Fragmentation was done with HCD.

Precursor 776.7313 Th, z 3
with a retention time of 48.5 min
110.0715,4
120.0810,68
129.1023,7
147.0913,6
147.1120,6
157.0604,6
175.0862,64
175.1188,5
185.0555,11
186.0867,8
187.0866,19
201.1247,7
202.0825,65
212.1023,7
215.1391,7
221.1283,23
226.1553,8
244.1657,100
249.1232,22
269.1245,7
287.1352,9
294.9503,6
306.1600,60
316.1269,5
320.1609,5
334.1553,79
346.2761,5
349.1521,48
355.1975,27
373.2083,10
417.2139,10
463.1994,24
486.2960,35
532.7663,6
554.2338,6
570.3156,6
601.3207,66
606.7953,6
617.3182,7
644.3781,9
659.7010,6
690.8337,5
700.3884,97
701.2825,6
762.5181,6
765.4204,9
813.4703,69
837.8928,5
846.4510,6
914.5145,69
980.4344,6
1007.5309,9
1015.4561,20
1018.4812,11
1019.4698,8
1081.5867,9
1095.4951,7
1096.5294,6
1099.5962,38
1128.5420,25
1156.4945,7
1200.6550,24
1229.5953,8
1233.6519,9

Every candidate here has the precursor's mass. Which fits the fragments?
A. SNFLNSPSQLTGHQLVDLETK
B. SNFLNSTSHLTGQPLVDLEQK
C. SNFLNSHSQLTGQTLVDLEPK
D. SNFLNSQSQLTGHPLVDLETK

Option: C; peptide: SNFLNSHSQLTGQTLVDLEPK.

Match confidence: 99%
Annotation:
ion	m/z
Imm-H	110.0715
Imm-F	120.0810
y(1)-H2O	129.1023
y(1)	147.1120
b(2)-NH3	185.0555
int. GQ	186.0867
b(2)	202.0825
int. LT	215.1391
y(2)-H2O	226.1553
y(2)	244.1657
int. TGQ-H2O	269.1245
int. TGQ	287.1352
b(3)	349.1521
y(3)-H2O	355.1975
y(3)	373.2083
y(4)	486.2960
y(5)	601.3207
b(11)-NH3(2+)	606.7953
y(6)	700.3884
y(7)	813.4703
y(8)	914.5145
b(9)	1015.4561
y(10)-H2O	1081.5867
y(10)	1099.5962
b(10)	1128.5420
y(11)	1200.6550
b(11)	1229.5953